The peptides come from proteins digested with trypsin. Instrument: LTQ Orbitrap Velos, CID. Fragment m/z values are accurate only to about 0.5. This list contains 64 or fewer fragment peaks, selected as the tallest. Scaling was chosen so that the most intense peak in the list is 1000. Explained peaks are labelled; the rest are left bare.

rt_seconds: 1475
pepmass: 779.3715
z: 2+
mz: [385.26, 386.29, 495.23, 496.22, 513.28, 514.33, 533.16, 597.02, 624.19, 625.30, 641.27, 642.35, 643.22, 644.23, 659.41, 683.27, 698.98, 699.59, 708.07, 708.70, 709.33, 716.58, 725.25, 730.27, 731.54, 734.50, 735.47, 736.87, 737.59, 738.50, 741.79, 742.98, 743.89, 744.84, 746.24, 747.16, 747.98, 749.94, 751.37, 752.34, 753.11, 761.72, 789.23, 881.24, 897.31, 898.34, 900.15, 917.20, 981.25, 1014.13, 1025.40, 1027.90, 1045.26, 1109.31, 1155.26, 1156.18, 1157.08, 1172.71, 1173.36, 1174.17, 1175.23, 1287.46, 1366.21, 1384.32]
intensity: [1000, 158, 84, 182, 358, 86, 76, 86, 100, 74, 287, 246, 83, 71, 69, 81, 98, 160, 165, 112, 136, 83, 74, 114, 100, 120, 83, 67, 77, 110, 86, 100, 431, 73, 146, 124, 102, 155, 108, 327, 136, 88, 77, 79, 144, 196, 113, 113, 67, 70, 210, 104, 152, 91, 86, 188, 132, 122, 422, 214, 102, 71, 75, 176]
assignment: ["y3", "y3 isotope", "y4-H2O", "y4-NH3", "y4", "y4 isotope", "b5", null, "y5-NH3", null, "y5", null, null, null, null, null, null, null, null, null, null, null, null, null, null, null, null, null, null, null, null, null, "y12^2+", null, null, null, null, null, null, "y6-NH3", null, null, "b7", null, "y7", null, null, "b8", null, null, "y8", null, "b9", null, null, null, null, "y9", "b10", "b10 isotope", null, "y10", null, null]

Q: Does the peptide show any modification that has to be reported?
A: Yes. Present: oxidation on M5.

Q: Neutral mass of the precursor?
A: 1556.728 Da, calculated as (m/z − 1.00728) × 2.

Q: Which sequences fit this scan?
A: AAQDM(ox)QQQQQPLR (99%)

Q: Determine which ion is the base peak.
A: At m/z 385.26: y3, corresponding to the last 3 residues (PLR), charge 1+.